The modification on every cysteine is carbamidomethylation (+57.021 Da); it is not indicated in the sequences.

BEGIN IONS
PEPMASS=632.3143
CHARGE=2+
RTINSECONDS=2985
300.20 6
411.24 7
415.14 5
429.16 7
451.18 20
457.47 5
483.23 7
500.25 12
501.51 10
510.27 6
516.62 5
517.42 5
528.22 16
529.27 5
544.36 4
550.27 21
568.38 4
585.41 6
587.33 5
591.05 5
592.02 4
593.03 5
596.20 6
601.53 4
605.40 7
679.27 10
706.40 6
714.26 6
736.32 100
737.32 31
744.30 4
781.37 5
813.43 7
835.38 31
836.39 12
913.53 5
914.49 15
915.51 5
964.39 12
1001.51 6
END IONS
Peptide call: LGEEVGEVFER
Confidence in the match: secure, 99%
Theoretical neutral mass: 1262.6143 Da; Precursor error: -0.2 ppm; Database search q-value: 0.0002; From protein: Nitrate reductase (TCDM_08466, V5B7R2); Residues: 176-186; Taxon: Trypanosoma cruzi; Observed mass: 1262.614 Da
Marked peaks: 300.20 [b3] | 411.24 [b4-H2O] | 429.16 [b4] | 451.18 [y3] | 500.25 [a5] | 510.27 [b5-H2O] | 528.22 [b5] | 529.27 [b5 M+1] | 550.27 [y4] | 679.27 [y5] | 714.26 [b7] | 736.32 [y6] | 737.32 [y6 M+1] | 813.43 [b8] | 835.38 [y7] | 836.39 [y7 M+1] | 964.39 [y8]

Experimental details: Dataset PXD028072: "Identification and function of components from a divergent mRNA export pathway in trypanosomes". Source organism: Trypanosoma cruzi Dm28c. Sample conditions: strain: Dm28c; genotype: wild type. The digest was prepared with trypsin. Spectra from LTQ Orbitrap XL ETD. Fragment masses are of low resolution, good to about 0.5 m/z.